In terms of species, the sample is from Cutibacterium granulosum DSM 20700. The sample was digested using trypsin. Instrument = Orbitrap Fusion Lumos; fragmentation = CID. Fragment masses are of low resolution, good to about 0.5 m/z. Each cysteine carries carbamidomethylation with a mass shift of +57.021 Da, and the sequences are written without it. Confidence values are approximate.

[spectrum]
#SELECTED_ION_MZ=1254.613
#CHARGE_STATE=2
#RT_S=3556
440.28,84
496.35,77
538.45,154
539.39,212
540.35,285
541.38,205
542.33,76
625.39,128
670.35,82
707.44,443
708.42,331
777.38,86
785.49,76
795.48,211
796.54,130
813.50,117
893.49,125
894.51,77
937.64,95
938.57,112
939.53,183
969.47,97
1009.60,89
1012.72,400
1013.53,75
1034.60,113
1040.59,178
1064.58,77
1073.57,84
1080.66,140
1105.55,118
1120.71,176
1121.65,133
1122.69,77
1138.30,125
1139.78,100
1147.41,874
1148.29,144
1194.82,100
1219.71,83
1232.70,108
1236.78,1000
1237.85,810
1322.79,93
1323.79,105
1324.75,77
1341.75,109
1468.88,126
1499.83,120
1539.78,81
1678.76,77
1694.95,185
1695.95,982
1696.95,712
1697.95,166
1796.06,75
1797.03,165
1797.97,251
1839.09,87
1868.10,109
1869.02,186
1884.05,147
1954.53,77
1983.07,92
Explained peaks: 440.28 [y4+]; 538.45 [y5-NH3+]; 625.39 [b6+]; 670.35 [y6+]; 795.48 [b8-H2O+]; 796.54 [b8-H2O+ isotope]; 813.50 [b8+]; 969.47 [y9+]; 1009.60 [b10+]; 1040.59 [y10+]; 1139.78 [y11+]; 1323.79 [y13-H2O+]; 1341.75 [y13+]; 1468.88 [b15+]; 1499.83 [y15+]; 1539.78 [b16+]; 1678.76 [y17-NH3+]; 1695.95 [y17+]; 1696.95 [y17+ isotope]; 1797.03 [y18+]; 1839.09 [b19+]; 1884.05 [y19+]; 1983.07 [y20+]
ID: HSGLMVSTPVSAAMVAALDDDGHVK, firm
Modifications: none; Chemical formula: C106H174N30O36S2; Bond coverage: 11 of 24; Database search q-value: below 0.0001; Neutral mass: 2507.211 Da; Residues the ladder does not order: H1-M5, P9-V10, S11-A12, A13-M14, A17-D19, G22-K25